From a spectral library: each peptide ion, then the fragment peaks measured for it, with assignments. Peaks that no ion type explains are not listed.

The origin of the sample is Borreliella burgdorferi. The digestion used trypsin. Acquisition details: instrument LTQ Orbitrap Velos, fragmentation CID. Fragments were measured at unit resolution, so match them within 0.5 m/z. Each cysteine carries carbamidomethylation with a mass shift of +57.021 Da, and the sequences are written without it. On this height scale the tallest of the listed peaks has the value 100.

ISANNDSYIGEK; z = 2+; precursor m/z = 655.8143
333.28 : 33 "y3"
446.38 : 20 "y4"
500.19 : 9 "b5"
555.60 : 38 "y10^2+"
597.27 : 10 "b6-H2O"
598.29 : 13 "b6-NH3"
599.45 : 42 "y11^2+"
609.27 : 24 "y5"
610.21 : 12 "y5 13C"
615.28 : 12 "b6"
647.12 : 100 "p-H2O^2+"
696.33 : 24 "y6"
697.35 : 9 "y6 13C"
811.41 : 30 "y7"
812.37 : 17 "y7 13C"
925.43 : 39 "y8"
926.43 : 11 "y8 13C"
961.45 : 10 "b9-NH3"
1039.38 : 34 "y9"
1040.43 : 16 "y9 13C"
1110.46 : 48 "y10"
1111.54 : 14 "y10 13C"
1197.52 : 16 "y11"
Confidence: confident